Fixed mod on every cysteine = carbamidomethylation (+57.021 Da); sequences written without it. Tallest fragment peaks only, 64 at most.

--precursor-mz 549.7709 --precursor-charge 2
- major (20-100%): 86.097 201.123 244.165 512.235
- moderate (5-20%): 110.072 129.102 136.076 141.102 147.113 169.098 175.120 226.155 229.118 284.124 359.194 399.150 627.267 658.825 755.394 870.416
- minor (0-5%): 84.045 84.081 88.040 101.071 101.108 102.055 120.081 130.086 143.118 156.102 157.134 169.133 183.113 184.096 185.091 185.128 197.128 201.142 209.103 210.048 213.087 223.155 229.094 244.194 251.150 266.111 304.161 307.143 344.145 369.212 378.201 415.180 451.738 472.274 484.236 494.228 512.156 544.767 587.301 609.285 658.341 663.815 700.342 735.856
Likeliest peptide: DIDPADIDPK - 0.99
Modifications: none; Molecular formula: C47H75N11O19; Calculated mass: 1097.5241 Da; Precursor mass error: +2.9 ppm; Intensity explained: 79%; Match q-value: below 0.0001; Source protein: INSulin related (ins-19, Q71UE4); Organism: Caenorhabditis elegans
Identified fragments: {"immonium K-17": 84.081, "immonium L/I": 86.097, "a1": 88.040, "immonium K": 101.108, "y1-18": 129.102, "y1-17": 130.086, "PA-28 internal": 141.102, "y1": 147.113, "PA internal": 169.098, "DP-28 internal": 185.091, "a2": 201.123, "DP internal": 213.087, "y2-18": 226.155, "b2": 229.118, "y2": 244.165, "DPA internal": 284.124, "b3": 344.145, "y3": 359.194, "y7^2": 378.201, "DPAD internal": 399.150, "ADID internal": 415.180, "y4": 472.274, "a5": 484.236, "b5-18": 494.228, "b5": 512.235, "y5": 587.301, "PADIDP internal": 609.285, "b6": 627.267, "y6": 658.341, "y7": 755.394, "y8": 870.416}

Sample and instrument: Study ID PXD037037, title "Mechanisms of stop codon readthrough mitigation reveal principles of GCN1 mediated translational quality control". Species in the dataset: Caenorhabditis elegans and Homo sapiens. Proteins were proteolysed with trypsin. The mass spectrometer used was Q Exactive HF, with HCD as the fragmentation method.